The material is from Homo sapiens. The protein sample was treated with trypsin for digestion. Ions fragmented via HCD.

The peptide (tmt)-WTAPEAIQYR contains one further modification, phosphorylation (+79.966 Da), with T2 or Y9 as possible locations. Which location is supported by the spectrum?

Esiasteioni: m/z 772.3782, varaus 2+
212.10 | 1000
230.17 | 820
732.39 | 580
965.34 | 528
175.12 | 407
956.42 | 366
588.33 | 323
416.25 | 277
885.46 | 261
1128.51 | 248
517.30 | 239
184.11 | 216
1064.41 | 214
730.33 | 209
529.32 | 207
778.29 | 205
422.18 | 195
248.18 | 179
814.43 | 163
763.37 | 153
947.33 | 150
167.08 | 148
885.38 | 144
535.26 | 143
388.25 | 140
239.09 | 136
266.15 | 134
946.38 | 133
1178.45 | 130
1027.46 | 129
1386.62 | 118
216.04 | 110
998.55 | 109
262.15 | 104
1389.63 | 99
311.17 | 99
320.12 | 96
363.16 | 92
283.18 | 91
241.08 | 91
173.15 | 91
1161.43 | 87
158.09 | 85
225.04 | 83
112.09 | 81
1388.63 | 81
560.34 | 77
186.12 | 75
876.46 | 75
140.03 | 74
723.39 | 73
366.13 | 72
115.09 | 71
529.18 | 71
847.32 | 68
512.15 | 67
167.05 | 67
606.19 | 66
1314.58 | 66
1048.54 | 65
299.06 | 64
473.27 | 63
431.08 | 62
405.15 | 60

Y9, not T2, is consistent with b3 at 588.33, b6 at 885.46 and y7 at 956.42. The site is Y9, that is, (tmt)-WTAPEAIQY(ph)R.

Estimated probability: 0.99
Annotation:
mz,ion
112.09,imm. R-NH3
158.09,y1-NH3
175.12,y1
216.04,imm. Y(ph)
230.17,cleaved tag
388.25,a1
416.25,b1
517.30,b2
529.18,y3-NH3
560.34,a3
588.33,b3
723.39,precursor-H3PO4++
730.33,y5
763.37,precursor-H2O++
814.43,b5
885.46,b6
956.42,y7
998.55,b7
1027.46,y8
1128.51,y9